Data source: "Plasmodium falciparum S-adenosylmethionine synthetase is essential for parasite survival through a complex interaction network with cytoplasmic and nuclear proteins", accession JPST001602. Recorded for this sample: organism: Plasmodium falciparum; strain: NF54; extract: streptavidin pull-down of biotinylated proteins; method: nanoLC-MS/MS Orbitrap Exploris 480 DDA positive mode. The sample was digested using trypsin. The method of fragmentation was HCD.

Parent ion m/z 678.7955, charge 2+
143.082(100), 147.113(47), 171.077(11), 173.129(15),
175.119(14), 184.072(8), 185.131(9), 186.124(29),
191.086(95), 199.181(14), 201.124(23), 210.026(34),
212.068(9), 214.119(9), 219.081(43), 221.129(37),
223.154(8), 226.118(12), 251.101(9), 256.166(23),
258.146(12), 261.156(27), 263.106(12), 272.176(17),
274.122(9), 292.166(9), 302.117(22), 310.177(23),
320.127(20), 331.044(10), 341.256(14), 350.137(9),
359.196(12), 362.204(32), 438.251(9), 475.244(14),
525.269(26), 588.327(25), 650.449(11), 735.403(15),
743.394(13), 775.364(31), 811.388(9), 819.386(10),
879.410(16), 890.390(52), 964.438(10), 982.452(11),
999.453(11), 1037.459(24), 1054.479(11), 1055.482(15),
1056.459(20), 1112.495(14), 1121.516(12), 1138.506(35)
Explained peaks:
- 147.113: y1
- 191.086: a2
- 219.081: b2
- 261.156: y2
- 302.117: b3-H2O
- 320.127: b3
- 350.137: int(FDS)
- 362.204: y3
- 525.269: y4
- 775.364: y6
- 890.390: y7
- 1037.459: y8
- 1138.506: y9
Top candidate: SMTFDSYYTNK, 99%
Precursor error: +4.5 ppm
Share of listed intensity explained: 40%
Backbone bonds with an ion: 8 of 10
Neutral mass: 1355.576 Da
Order taken from the database: S1-M2, S6-Y7